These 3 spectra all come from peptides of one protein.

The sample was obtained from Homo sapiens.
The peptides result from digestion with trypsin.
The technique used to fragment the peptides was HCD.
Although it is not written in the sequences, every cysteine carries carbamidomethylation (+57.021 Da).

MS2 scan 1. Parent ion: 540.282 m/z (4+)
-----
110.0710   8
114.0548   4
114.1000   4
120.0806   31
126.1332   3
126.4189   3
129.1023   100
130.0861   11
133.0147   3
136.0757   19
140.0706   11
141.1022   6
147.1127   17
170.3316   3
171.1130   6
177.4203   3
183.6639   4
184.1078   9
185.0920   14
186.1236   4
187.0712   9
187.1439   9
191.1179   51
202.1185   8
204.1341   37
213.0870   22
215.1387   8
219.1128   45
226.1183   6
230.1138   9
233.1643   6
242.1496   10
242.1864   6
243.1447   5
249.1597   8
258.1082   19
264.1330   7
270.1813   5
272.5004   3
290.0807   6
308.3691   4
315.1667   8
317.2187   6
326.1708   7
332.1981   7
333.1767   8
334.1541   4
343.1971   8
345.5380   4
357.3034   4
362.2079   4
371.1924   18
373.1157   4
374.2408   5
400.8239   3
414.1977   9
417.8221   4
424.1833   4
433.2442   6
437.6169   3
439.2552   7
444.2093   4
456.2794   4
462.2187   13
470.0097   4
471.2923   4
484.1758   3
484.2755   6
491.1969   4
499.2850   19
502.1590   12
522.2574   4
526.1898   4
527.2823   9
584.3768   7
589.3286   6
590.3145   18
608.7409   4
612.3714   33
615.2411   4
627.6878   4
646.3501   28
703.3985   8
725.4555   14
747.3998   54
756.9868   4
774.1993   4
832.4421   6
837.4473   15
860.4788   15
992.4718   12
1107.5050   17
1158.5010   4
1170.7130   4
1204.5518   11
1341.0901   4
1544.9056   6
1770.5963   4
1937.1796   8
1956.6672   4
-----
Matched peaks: 147.1127 [y1 +K] | 204.1341 [y2 +G] | 333.1767 [y3 +E] | 462.2187 [y4 +E] | 590.3145 [y5 +K] | 703.3985 [y6 +I] | 832.4421 [y7 +E] | 992.4718 [y8 +C] | 1107.5050 [y9 +D] | 1204.5518 [y10 +P] | 242.1864 [b2 +LK] | 499.2850 [b5 +GEA] | 612.3714 [b6 +L] | 725.4555 [b7 +L] | 129.1023 [y1-H2O] | 130.0861 [y1-NH3] | 186.1236 [y2-H2O] | 315.1667 [y3-H2O] | 444.2093 [y4-H2O] | 343.1971 [y6-H2O(2+)] | 141.1022 [b3-H2O(2+)] | 471.2923 [a5] | 584.3768 [a6] | 258.1082 [GEA internal] | 371.1924 [GEAL internal] | 373.1157 [PDC internal] | 456.2794 [LLQT internal] | 502.1590 [PDCE internal] | 615.2411 [PDCEI internal]
Candidate: LKGEALLQTPDCEIKEEGK (0.99)

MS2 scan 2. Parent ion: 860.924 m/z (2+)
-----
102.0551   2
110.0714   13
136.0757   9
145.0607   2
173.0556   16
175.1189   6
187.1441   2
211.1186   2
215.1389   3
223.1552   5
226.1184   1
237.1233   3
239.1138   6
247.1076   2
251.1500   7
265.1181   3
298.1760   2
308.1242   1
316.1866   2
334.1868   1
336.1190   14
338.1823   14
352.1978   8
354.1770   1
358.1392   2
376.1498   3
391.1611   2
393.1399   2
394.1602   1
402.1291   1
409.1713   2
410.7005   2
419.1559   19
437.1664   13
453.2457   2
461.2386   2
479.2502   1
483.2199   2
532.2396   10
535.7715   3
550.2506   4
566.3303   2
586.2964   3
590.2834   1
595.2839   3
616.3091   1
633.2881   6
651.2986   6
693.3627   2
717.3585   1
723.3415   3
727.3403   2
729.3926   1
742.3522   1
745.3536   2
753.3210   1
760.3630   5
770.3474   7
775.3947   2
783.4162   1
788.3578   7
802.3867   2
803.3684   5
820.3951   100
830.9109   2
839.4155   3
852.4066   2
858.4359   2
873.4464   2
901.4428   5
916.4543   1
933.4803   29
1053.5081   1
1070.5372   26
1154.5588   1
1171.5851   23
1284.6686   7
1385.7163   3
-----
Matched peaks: 175.1189 [y1 +R] | 338.1823 [y2 +Y] | 595.2839 [y5 +GAE] | 723.3415 [y6 +Q] | 820.3951 [y7 +P] | 410.7005 [y7(2+)] | 933.4803 [y8 +L] | 1070.5372 [y9 +H] | 535.7715 [y9(2+)] | 1171.5851 [y10 +T] | 586.2964 [y10(2+)] | 1284.6686 [y11 +L] | 1385.7163 [y12 +T] | 693.3627 [y12(2+)] | 173.0556 [b1 +[Carbamyl]-E] | 336.1190 [b2 +Y] | 437.1664 [b3 +T] | 550.2506 [b4 +L] | 651.2986 [b5 +T] | 788.3578 [b6 +H] | 901.4428 [b7 +L] | 802.3867 [y7-H2O] | 803.3684 [y7-NH3] | 916.4543 [y8-NH3] | 1053.5081 [y9-NH3] | 1154.5588 [y10-NH3] | 419.1559 [b3-H2O] | 532.2396 [b4-H2O] | 633.2881 [b5-H2O] | 770.3474 [b6-H2O] | 145.0607 [a1] | 308.1242 [a2] | 409.1713 [a3] | 760.3630 [a6] | 873.4464 [a7] | 852.4066 [precursor-NH3(2+)] | 187.1441 [TL-CO internal] | 211.1186 [TH-CO internal] | 215.1389 [TL internal] | 223.1552 [HL-CO internal] | 226.1184 [PQ internal] | 237.1233 [YT-CO internal] | 239.1138 [TH internal] | 247.1076 [YT-H2O internal] | 251.1500 [HL internal] | 265.1181 [YT internal] | 298.1760 [TLT-H2O internal] | 316.1866 [TLT internal] | 334.1868 [LTH-H2O internal] | 352.1978 [LTH internal] | 354.1770 [PQGA internal] | 453.2457 [TLTH internal] | 479.2502 [YTLT internal] | 483.2199 [PQGAE internal] | 102.0551 [imm E] | 110.0714 [imm H] | 136.0757 [imm Y]
Candidate: [Carbamyl]-EYTLTHLPQGAEYR (0.99)

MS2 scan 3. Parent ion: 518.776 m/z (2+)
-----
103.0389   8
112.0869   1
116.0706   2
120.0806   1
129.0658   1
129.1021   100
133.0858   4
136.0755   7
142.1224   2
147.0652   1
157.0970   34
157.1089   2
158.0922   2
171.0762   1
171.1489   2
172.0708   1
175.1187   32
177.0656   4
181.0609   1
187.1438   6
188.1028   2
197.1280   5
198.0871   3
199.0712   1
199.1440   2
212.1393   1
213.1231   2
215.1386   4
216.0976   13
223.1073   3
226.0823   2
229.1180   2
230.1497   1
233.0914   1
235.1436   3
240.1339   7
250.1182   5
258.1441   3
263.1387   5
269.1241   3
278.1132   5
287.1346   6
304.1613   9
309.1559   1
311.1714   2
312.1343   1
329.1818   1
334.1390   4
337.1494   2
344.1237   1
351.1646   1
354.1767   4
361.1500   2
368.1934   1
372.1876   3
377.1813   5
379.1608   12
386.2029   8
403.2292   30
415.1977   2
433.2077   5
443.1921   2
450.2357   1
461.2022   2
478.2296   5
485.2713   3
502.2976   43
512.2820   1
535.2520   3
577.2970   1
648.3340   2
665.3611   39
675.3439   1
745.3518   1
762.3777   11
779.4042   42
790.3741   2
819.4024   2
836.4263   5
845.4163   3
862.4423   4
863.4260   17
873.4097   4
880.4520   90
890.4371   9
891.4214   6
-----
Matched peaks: 175.1187 [y1 +R] | 304.1613 [y2 +E] | 403.2292 [y3 +V] | 502.2976 [y4 +V] | 665.3611 [y5 +Y] | 779.4042 [y6 +N] | 880.4520 [y7 +T] | 157.0970 [b1 +[Carbamyl]-I] | 258.1441 [b2 +T] | 372.1876 [b3 +N] | 535.2520 [b4 +Y] | 157.1089 [y1-H2O] | 158.0922 [y1-NH3] | 287.1346 [y2-NH3] | 386.2029 [y3-NH3] | 485.2713 [y4-NH3] | 648.3340 [y5-NH3] | 762.3777 [y6-NH3] | 863.4260 [y7-NH3] | 240.1339 [b2-H2O] | 354.1767 [b3-H2O] | 129.1021 [a1] | 230.1497 [a2] | 171.1489 [VV-CO internal] | 188.1028 [TN-CO internal] | 198.0871 [TN-H2O internal] | 199.1440 [VV internal] | 216.0976 [TN internal] | 229.1180 [VE internal] | 235.1436 [YV-CO internal] | 250.1182 [NY-CO internal] | 263.1387 [YV internal] | 278.1132 [NY internal] | 361.1500 [TNY-H2O internal] | 377.1813 [NYV internal] | 379.1608 [TNY internal] | 478.2296 [TNYV internal] | 112.0869 [imm R-NH3] | 136.0755 [imm Y]
Candidate: [Carbamyl]-ITNYVVER (0.99)

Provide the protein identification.
Titin (TTN, Q8WZ42).